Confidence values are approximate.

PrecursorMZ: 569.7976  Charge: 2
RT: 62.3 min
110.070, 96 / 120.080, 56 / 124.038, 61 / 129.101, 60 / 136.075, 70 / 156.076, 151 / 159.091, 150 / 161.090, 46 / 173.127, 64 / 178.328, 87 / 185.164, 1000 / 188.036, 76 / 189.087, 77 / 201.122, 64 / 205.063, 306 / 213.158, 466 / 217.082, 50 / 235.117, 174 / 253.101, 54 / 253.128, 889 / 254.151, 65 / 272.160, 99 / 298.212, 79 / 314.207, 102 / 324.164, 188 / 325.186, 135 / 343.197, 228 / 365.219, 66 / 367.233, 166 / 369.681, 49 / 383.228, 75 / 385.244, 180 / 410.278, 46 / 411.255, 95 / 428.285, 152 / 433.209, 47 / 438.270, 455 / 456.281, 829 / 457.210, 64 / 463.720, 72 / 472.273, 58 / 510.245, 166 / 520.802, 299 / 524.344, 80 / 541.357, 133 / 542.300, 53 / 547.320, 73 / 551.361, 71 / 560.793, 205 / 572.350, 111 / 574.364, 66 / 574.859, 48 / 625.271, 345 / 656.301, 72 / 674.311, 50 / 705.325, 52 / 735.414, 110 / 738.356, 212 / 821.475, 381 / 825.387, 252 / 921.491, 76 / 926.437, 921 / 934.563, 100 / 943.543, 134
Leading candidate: LVTSIDWAPH (0.99)
Modifications: none
Chemical formula: C53H79N13O15
Calculated monoisotopic mass: 1137.5819 Da
Error: -1.1 ppm
Intensity explained: 51%
Observed mass: 1137.581 Da
Termini: one end was not made by the enzyme
Labelled peaks: immonium H at 110.070, y1 at 156.076, immonium W at 159.091, TS-CO internal at 161.090, VT-CO internal at 173.127, a2 at 185.164, TS internal at 189.087, VT internal at 201.122, b2 at 213.158, y2-H2O at 235.117, y2 at 253.128, b3 at 314.207, y3 at 324.164, y6²⁺ at 369.681, b4-H2O at 383.228, y8²⁺ at 463.720, y4 at 510.245, prec-H2O²⁺ at 560.793, y5 at 625.271, y6 at 738.356, y7 at 825.387, y8 at 926.437

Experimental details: The study covers Yarrowia lipolytica and Rhodotorula toruloides. Sample conditions: strain: IFO0880; material: cells; method: label-free data-dependent acquisition, Orbitrap Fusion Lumos. Protein digestion was performed with trypsin. Spectra were acquired by HCD fragmentation.